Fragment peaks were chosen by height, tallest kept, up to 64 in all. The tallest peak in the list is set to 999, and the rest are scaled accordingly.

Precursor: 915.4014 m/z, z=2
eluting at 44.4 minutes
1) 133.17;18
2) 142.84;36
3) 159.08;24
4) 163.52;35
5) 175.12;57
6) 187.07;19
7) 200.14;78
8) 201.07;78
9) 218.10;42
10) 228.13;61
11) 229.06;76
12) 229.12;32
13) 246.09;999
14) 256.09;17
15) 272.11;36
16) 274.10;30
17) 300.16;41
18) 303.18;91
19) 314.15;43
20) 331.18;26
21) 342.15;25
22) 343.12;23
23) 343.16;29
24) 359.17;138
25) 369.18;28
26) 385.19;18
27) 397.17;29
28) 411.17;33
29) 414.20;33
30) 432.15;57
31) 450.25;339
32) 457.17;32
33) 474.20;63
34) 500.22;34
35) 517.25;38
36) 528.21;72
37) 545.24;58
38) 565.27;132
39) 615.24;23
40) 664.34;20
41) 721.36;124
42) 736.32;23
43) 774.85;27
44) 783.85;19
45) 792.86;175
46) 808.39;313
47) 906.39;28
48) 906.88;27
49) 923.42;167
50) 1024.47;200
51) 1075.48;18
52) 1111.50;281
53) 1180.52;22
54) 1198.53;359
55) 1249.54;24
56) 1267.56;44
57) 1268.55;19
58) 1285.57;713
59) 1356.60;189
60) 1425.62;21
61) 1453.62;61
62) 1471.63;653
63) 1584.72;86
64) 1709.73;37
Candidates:
  MNIDASSSTDSGVDFGAR (secure, 99%)
Modified residues: none | Precursor mass error: -0.8 ppm | Intensity explained: 91% | Bond coverage: 15 of 17 | Protein match: Outer membrane porin (Pden_2763, A1B5Q3) | Organism: Paracoccus denitrificans | Residues whose order the peaks leave open: M1-N2, G16-A17
Peak identities: 175.12 y1 +R | 303.18 y3 +GA | 450.25 y4 +F | 565.27 y5 +D | 664.34 y6 +V | 721.36 y7 +G | 808.39 y8 +S | 923.42 y9 +D | 1024.47 y10 +T | 1111.50 y11 +S | 1198.53 y12 +S | 1285.57 y13 +S | 1356.60 y14 +A | 1471.63 y15 +D | 736.32 y15^2 | 1584.72 y16 +I | 792.86 y16^2 | 246.09 b2 +MN | 359.17 b3 +I | 474.20 b4 +D | 545.24 b5 +A | 1180.52 y12-H2O | 1267.56 y13-H2O | 1268.55 y13-NH3 | 1453.62 y15-H2O | 783.85 y16-H2O^2 | 229.06 b2-NH3 | 342.15 b3-NH3 | 457.17 b4-NH3 | 528.21 b5-NH3 | 615.24 b6-NH3 | 218.10 a2 | 331.18 a3 | 517.25 a5 | 906.39 parent-H2O^2 | 906.88 parent-NH3^2 | 159.08 internal AS | 187.07 internal DA | 200.14 internal NI-CO | 228.13 internal NI | 229.12 internal ID | 256.09 internal DAS-H2O | 274.10 internal DAS | 300.16 internal IDA | 343.16 internal NID | 414.20 internal NIDA

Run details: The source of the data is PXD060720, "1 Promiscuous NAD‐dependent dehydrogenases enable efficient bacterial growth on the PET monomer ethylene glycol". Sample origin: Paracoccus denitrificans SD1. Sample details: material: cells. Digest: trypsin. MS2 spectra: HCD, acquired on Orbitrap Exploris 480.